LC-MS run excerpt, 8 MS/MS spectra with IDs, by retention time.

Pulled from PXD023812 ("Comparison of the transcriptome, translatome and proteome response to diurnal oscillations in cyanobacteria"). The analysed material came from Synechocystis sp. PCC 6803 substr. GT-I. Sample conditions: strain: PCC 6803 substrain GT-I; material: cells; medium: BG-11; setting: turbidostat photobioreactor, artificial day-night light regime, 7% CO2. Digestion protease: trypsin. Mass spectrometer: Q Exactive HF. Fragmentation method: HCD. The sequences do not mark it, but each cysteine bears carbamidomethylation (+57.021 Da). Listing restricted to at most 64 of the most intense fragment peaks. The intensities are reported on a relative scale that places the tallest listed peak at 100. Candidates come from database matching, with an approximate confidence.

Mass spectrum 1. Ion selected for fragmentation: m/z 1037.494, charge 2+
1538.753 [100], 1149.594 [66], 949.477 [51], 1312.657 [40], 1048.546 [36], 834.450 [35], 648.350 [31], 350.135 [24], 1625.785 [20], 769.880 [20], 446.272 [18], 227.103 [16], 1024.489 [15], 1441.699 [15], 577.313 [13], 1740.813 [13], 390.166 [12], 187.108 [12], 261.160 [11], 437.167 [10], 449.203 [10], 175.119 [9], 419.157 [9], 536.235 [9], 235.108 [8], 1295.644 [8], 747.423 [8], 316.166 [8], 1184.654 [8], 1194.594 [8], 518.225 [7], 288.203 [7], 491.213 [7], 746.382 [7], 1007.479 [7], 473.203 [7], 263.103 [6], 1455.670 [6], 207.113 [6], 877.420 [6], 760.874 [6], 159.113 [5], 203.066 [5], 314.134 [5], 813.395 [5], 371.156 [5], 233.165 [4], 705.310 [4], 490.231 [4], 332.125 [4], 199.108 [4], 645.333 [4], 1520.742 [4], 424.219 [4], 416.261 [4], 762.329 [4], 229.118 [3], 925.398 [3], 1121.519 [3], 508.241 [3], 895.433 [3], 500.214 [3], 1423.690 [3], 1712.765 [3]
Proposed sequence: VSFDSPEYTVDSVAMGTLR [99%]
Monoisotopic mass: 2072.9725 Da
Precursor neutral mass: 2072.973 Da
Order taken from the database: V1-S2, G16-T17
Assignments: 159.113 is a2 | 175.119 is y1 | 187.108 is b2 | 199.108 is internal PE-CO | 203.066 is internal DS | 207.113 is internal SF-CO | 227.103 is internal PE | 235.108 is internal SF | 263.103 is internal FD | 288.203 is y2 | 314.134 is internal SPE | 316.166 is b3-H2O | 332.125 is internal SFD-H2O | 350.135 is internal SFD | 390.166 is internal PEY | 437.167 is internal SFDS | 446.272 is y4 | 449.203 is b4 | 491.213 is internal PEYT | 508.241 is a5 | 518.225 is b5-H2O | 536.235 is b5 | 577.313 is y5 | 648.350 is y6 | 705.310 is internal PEYTVD | 747.423 is y7 | 760.874 is y14-H2O^2 | 762.329 is b7 | 769.880 is y14^2 | 813.395 is y15^2 | 834.450 is y8 | 925.398 is b8 | 949.477 is y9 | 1048.546 is y10 | 1149.594 is y11 | 1312.657 is y12 | 1423.690 is y13-H2O | 1441.699 is y13 | 1520.742 is y14-H2O | 1538.753 is y14 | 1625.785 is y15 | 1740.813 is y16

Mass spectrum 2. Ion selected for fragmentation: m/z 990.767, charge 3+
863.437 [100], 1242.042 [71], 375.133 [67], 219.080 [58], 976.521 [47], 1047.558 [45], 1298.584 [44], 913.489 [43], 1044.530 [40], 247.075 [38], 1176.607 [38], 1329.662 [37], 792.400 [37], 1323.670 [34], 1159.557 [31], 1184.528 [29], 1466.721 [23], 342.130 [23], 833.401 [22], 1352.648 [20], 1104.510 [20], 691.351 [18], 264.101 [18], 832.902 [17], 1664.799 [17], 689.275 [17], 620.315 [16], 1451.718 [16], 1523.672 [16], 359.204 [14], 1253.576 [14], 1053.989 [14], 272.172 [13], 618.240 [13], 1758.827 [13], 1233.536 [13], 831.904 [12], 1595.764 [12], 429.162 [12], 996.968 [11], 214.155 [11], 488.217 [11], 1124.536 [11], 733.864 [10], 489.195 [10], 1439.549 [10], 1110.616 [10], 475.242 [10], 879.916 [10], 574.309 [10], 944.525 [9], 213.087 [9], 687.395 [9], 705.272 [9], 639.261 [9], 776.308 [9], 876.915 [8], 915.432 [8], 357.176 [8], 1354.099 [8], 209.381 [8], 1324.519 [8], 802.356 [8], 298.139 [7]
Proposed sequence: DMQIDCTNYAYEHGIDMPEIVNWR [99%]
Monoisotopic mass: 2969.2782 Da
Precursor neutral mass: 2969.279 Da
Order taken from the database: D1-M2, G14-I15, P18-E19, N22-R24
Assignments: 219.080 is a2 | 247.075 is b2 | 357.176 is internal QID | 375.133 is b3 | 475.242 is y3 | 488.217 is b4 | 574.309 is y4 | 687.395 is y5 | 733.864 is y12^2 | 879.916 is y14^2 | 913.489 is y7 | 915.432 is y15^2 | 996.968 is y16^2 | 1044.530 is y8 | 1053.989 is y17^2 | 1104.510 is y18^2 | 1159.557 is y9 | 1184.528 is y19^2 | 1233.536 is y20-NH3^2 | 1242.042 is y20^2 | 1298.584 is y21^2 | 1329.662 is y11 | 1354.099 is y22-NH3^2 | 1466.721 is y12 | 1595.764 is y13 | 1758.827 is y14
Likely co-fragmented peptide: EVSPDEFEAIATANFSPR [z=2] - 272.172 is y2 | 359.204 is y3 | 620.315 is y5 | 691.351 is y6 | 792.400 is y7 | 863.437 is y8 | 976.521 is y9 | 1047.558 is y10 | 1176.607 is y11 | 1323.670 is y12 | 1664.799 is y15

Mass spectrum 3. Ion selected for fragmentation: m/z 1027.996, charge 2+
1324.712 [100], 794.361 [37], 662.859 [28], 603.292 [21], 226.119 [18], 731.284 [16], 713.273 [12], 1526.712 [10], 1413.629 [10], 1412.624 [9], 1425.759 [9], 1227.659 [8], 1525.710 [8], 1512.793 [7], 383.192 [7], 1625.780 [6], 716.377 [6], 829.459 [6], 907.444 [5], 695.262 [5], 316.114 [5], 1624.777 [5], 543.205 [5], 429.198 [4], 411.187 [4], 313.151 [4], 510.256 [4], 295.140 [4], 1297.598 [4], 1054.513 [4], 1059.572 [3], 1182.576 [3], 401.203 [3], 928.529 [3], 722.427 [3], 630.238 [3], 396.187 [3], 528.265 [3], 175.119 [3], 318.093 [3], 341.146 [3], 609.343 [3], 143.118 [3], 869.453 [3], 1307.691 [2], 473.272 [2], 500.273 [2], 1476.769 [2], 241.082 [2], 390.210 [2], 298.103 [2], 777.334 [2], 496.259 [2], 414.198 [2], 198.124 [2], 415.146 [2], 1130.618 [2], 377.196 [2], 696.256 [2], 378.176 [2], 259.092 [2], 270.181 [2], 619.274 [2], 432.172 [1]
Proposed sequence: SDDPQSTPPAMVLLPEAMR [99%]
Monoisotopic mass: 2053.9813 Da
Precursor neutral mass: 2053.977 Da
Order taken from the database: S1-D3, P9-A10, P15-E16, A17-M18
Assignments: 175.119 is y1 | 198.124 is internal PQ-CO | 226.119 is internal PQ | 295.140 is internal PQS-H2O | 313.151 is internal PQS | 318.093 is b3 | 341.146 is internal DPQ | 377.196 is y3 | 383.192 is internal STPP | 414.198 is internal PQST | 415.146 is b4 | 496.259 is internal PPAMV | 543.205 is b5 | 603.292 is y5 | 609.343 is internal PPAMVL | 630.238 is b6 | 662.859 is y12^2 | 713.273 is b7-H2O | 716.377 is y6 | 731.284 is b7 | 829.459 is y7 | 869.453 is y16^2 | 928.529 is y8 | 1059.572 is y9 | 1227.659 is y11 | 1307.691 is y12-NH3 | 1324.712 is y12 | 1425.759 is y13 | 1512.793 is y14

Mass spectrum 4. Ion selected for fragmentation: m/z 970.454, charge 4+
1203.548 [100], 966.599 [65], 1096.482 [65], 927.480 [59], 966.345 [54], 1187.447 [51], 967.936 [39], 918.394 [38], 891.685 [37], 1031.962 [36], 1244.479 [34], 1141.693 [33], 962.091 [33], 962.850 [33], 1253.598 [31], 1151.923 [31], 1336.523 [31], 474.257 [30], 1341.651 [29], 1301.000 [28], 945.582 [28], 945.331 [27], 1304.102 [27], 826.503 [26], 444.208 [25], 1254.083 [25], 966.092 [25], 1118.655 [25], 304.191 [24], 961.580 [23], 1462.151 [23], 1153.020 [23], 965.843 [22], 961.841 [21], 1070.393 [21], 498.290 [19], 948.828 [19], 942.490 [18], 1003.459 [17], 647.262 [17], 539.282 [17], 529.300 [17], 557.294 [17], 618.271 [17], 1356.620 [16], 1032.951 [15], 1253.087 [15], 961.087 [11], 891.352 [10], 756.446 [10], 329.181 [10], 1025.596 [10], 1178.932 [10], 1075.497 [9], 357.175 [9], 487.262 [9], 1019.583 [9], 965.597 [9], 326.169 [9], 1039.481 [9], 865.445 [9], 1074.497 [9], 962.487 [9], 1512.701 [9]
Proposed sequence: SIQDIEATVDSNTVTLEQVESNIVRCPDEECAEK [90%]
Monoisotopic mass: 3877.7834 Da
Precursor neutral mass: 3877.787 Da
Order taken from the database: S1-Q3, E6-T13, E20-V24, R25-K34
Assignments: 329.181 is b3 | 357.175 is internal IQD | 444.208 is b4 | 529.300 is a5 | 539.282 is b5-H2O | 557.294 is b5 | 647.262 is y10^2 | 918.394 is y15^2 | 967.936 is y16^2 | 1031.962 is y17^2 | 1096.482 is y18^2 | 1153.020 is y19^2 | 1203.548 is y20^2 | 1253.087 is y21^2 | 1253.598 is y21^2 13C | 1356.620 is b13-H2O

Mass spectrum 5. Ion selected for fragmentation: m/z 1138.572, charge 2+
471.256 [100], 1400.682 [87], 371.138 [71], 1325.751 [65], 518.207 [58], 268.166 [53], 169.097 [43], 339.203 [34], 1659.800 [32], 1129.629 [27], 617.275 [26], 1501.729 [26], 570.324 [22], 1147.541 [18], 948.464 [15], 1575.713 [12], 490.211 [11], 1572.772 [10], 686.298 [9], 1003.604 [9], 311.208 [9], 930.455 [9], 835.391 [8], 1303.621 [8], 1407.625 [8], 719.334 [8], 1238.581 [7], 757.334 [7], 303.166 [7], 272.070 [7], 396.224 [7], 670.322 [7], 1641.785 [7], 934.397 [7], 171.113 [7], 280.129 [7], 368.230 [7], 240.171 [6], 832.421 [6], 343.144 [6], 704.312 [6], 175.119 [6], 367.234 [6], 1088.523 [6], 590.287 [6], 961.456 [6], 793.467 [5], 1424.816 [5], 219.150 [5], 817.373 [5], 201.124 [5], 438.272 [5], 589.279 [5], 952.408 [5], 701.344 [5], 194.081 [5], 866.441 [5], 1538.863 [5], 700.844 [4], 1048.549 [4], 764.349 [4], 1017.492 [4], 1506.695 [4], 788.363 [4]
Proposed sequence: FLEGTDTALSAGDEVSIVPAVAGG [90%]
Monoisotopic mass: 2275.1220 Da
Precursor neutral mass: 2275.129 Da
Order taken from the database: F1-T7, A8-L9, S10-E14, S16-I17, P19-A20, V21-G24
Assignments: 268.166 is internal VPA | 303.166 is y4 | 339.203 is internal PAVA | 367.234 is internal VPAV | 396.224 is internal PAVAG | 471.256 is y6 | 570.324 is y7 | 764.349 is b7 | 817.373 is b8-H2O | 930.455 is b9-H2O | 948.464 is b9 | 1017.492 is b10-H2O | 1088.523 is b11-H2O | 1407.625 is b14 | 1506.695 is b15 | 1575.713 is b16-H2O

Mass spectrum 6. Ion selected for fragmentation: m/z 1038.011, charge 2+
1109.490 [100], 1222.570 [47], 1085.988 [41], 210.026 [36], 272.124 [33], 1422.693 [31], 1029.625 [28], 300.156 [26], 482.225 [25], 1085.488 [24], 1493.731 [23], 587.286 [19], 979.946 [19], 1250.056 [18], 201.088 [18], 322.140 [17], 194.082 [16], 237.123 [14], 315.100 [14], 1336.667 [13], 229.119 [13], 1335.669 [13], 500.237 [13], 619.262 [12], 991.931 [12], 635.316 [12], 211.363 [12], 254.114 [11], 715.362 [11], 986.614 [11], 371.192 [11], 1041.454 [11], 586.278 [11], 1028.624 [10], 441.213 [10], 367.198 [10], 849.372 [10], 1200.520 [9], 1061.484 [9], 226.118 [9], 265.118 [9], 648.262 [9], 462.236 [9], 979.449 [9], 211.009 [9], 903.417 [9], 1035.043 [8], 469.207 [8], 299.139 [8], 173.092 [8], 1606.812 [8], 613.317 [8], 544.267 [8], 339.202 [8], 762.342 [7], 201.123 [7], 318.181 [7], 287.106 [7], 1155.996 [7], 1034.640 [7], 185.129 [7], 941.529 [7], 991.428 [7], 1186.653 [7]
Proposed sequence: TYGFLASILPYSNADWEK [99%]
Monoisotopic mass: 2074.0048 Da
Precursor neutral mass: 2074.007 Da
Order taken from the database: T1-Y2, P10-Y11, N13-D15, W16-K18
Assignments: 237.123 is a2 | 265.118 is b2 | 318.181 is internal GFL | 322.140 is b3 | 441.213 is a4 | 462.236 is y3 | 469.207 is b4 | 635.316 is b6-H2O | 648.262 is internal PYSNAD | 762.342 is y6 | 849.372 is y7 | 1109.490 is y9 | 1222.570 is y10 | 1335.669 is y11 | 1336.667 is y11 13C | 1422.693 is y12 | 1493.731 is y13 | 1606.812 is y14

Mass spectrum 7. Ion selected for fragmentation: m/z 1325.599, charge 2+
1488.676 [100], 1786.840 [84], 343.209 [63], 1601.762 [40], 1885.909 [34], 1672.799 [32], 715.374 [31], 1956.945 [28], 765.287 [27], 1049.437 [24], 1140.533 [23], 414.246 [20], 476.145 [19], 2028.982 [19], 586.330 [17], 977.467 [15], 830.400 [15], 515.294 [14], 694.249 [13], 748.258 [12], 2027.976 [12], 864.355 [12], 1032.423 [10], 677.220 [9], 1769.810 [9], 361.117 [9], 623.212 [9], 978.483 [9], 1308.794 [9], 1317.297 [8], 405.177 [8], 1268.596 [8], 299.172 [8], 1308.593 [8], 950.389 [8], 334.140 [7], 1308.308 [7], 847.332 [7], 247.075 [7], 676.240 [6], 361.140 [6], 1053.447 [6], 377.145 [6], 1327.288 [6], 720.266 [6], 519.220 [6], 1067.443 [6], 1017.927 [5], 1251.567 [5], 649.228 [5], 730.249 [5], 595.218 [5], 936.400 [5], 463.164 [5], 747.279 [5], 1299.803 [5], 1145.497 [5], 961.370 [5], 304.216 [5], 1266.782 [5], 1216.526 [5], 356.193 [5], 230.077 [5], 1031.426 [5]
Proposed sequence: DMNDFAAVNAIYGQYFDEATAPAR [99%]
Monoisotopic mass: 2649.1806 Da
Precursor neutral mass: 2649.183 Da
Order taken from the database: D1-M2, Y12-G13, P22-R24
Assignments: 230.077 is internal ND | 247.075 is b2 | 299.172 is internal NAI | 334.140 is internal DFA | 343.209 is y3 | 356.193 is internal AAVN | 361.117 is b3 | 377.145 is internal NDF | 405.177 is internal DFAA | 414.246 is y4 | 476.145 is b4 | 515.294 is y5 | 586.330 is y6 | 595.218 is a5 | 623.212 is b5 | 676.240 is b6-H2O | 677.220 is b6-NH3 | 694.249 is b6 | 715.374 is y7 | 747.279 is b7-H2O | 748.258 is b7-NH3 | 765.287 is b7 | 830.400 is y8 | 847.332 is b8-NH3 | 864.355 is b8 | 961.370 is b9-NH3 | 977.467 is y9 | 1031.426 is b10-H2O | 1049.437 is b10 | 1140.533 is y10 | 1145.497 is b11-NH3 | 1251.567 is y11-NH3 | 1268.596 is y11 | 1308.593 is y12-NH3 | 1488.676 is y13 | 1601.762 is y14 | 1672.799 is y15 | 1769.810 is y16-NH3 | 1786.840 is y16 | 1885.909 is y17 | 1956.945 is y18 | 2027.976 is y19 | 2028.982 is y19 13C

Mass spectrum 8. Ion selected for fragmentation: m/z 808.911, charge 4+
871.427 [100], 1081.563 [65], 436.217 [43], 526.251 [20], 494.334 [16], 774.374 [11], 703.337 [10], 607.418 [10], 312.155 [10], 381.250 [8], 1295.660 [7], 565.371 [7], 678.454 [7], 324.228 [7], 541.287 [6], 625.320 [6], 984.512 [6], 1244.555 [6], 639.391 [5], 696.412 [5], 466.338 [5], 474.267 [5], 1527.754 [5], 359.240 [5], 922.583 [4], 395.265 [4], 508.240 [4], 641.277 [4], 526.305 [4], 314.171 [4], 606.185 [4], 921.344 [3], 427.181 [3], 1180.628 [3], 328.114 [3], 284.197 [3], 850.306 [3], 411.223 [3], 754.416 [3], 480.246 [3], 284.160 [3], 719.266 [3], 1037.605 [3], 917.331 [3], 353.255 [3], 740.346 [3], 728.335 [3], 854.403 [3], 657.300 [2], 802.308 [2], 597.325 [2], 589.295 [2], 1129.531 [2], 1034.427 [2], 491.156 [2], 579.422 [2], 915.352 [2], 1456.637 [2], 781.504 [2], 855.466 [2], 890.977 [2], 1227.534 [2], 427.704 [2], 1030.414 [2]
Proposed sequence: LGIPIIAMLDTNCDPDVVDVPIPANDDAIR [99%]
Monoisotopic mass: 3231.6156 Da
Precursor neutral mass: 3231.615 Da
Order taken from the database: L1-I3, M8-L9, T11-D14, P15-V18, A28-R30
Assignments: 284.197 is b3 | 312.155 is internal PDV | 314.171 is internal DVV | 324.228 is internal IPI | 328.114 is internal DPD | 353.255 is a4 | 359.240 is y3 | 381.250 is b4 | 395.265 is internal PIIA | 411.223 is internal PDVV | 427.181 is internal DPDV | 427.704 is y8-NH3^2 | 436.217 is y8^2 | 466.338 is a5 | 474.267 is y4 | 491.156 is internal DTNC | 494.334 is b5 | 526.251 is internal PDVVD | 526.305 is internal PIIAM | 541.287 is y10^2 | 579.422 is a6 | 589.295 is y5 | 607.418 is b6 | 625.320 is internal PDVVDV | 639.391 is internal PIIAML | 678.454 is b7 | 703.337 is y6 | 774.374 is y7 | 854.403 is y8-NH3 | 871.427 is y8 | 922.583 is b9 | 984.512 is y9 | 1037.605 is b10 | 1081.563 is y10 | 1180.628 is y11 | 1295.660 is y12 | 1527.754 is b14